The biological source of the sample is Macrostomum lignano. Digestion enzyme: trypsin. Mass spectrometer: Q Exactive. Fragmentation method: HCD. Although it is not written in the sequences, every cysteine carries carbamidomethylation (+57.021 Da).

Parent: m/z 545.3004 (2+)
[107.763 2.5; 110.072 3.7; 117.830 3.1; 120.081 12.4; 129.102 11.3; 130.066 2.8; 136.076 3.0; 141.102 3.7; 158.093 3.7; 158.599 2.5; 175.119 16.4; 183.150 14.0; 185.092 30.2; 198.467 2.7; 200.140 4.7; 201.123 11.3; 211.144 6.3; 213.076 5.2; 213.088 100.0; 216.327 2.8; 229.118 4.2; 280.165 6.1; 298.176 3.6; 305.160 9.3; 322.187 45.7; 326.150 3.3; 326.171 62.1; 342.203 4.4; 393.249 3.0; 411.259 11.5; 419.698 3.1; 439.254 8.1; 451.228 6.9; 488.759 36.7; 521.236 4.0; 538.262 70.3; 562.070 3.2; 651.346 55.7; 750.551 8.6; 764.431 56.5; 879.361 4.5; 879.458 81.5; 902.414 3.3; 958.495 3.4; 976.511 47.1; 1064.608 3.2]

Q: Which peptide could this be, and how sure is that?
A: IPDLLSEFR
Probability correct: 0.99

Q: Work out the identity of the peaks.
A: 175.119 y1; 322.187 y2; 451.228 y3; 538.262 y4; 651.346 y5; 764.431 y6; 879.458 y7; 976.511 y8; 488.759 y8^2; 211.144 b2; 326.171 b3; 439.254 b4; 158.093 y1-NH3; 305.160 y2-NH3; 521.236 y4-NH3; 958.495 y8-H2O; 183.150 a2; 298.176 a3; 411.259 a4; 185.092 int(PD-CO); 201.123 int(LS); 213.088 int(PD); 229.118 int(DL); 342.203 int(DLL); 120.081 Imm-F

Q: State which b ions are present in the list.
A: b2, b3 and b4.